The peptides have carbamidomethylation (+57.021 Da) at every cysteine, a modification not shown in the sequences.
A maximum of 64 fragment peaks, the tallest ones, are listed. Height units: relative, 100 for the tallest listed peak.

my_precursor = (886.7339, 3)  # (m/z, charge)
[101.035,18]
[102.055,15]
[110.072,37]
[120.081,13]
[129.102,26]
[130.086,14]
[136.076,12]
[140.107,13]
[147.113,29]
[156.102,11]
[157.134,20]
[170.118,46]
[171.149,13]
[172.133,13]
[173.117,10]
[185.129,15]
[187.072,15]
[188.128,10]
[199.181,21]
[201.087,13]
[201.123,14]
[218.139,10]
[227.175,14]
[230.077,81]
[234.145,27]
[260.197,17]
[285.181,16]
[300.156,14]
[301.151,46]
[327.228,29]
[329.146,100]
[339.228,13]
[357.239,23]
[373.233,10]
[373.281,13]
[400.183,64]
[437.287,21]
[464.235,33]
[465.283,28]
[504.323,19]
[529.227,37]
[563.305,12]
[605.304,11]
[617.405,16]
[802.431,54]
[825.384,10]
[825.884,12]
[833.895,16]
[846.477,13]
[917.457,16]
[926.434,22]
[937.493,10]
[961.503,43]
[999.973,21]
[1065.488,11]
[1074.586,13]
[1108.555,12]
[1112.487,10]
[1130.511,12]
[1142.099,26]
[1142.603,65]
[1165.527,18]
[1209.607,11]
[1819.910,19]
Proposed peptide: (carb)-GEVAEMFSYEESNPKDPAAVTESK, probability 90%
Calculated mass: 2657.1803 Da
Mass error: -0.2 ppm
Backbone bonds with an ion: 14 of 23
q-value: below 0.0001
From protein: H13 protein (H13, Q861Q5)
Organism: Mus musculus
Annotation: {"101.035": "b1+", "102.055": "Imm-E", "120.081": "Imm-F", "129.102": "y1-H2O+", "130.086": "y1-NH3+", "136.076": "Imm-Y", "147.113": "y1+", "201.087": "int(AE)", "201.123": "int(VT)", "230.077": "b2+", "234.145": "y2+", "300.156": "int(EVA)", "301.151": "a3+", "329.146": "b3+", "400.183": "b4+", "464.235": "y4+", "529.227": "b5+", "563.305": "y5+", "802.431": "y8+", "917.457": "y9+", "926.434": "y17++", "999.973": "y18++", "1065.488": "y19++", "1142.603": "y11+", "1165.527": "y21++"}

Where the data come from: Organism(s): Mus musculus. The sample: strain: NIH3T3; material: cell lysate; extract: biotinylated 20(S)-hydroxycholesterol probe pulldown. Protein cleavage by trypsin. Fragmented using HCD.